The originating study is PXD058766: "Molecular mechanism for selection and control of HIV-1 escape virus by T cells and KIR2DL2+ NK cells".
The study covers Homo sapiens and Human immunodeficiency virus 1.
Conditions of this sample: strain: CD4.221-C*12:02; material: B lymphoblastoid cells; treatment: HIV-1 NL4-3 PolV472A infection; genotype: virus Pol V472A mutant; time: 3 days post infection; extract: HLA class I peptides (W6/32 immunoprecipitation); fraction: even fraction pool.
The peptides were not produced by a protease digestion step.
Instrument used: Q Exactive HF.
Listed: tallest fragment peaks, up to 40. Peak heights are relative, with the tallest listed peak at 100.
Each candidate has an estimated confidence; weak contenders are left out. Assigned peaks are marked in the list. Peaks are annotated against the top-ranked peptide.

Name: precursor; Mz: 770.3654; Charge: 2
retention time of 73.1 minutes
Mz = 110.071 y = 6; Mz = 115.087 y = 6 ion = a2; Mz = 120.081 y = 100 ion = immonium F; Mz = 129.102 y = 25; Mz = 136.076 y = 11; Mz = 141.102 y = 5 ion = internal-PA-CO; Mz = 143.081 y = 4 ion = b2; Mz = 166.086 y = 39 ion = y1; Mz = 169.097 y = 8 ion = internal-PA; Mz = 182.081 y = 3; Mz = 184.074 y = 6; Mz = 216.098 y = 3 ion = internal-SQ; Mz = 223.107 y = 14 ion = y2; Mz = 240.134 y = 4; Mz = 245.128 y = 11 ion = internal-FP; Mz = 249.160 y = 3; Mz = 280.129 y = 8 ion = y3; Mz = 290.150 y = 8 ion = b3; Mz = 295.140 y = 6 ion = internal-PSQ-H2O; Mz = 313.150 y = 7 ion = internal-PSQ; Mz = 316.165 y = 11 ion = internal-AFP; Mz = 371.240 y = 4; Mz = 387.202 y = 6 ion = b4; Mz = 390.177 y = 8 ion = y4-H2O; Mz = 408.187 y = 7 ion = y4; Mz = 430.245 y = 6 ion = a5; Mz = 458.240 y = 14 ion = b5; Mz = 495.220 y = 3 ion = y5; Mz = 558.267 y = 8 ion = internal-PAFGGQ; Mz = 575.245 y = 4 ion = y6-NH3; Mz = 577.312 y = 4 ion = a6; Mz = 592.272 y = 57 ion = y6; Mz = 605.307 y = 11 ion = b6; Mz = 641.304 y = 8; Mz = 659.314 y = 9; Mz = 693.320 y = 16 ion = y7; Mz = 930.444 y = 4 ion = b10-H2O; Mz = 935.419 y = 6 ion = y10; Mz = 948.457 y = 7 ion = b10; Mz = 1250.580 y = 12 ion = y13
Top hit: AAFPAFGGQTPSQGGF, 0.99
Mods: none
Formula: C71H98N18O21
Matched intensity: 84%
Cleavages seen: 12 of 15
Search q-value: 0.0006
Taxon: Homo sapiens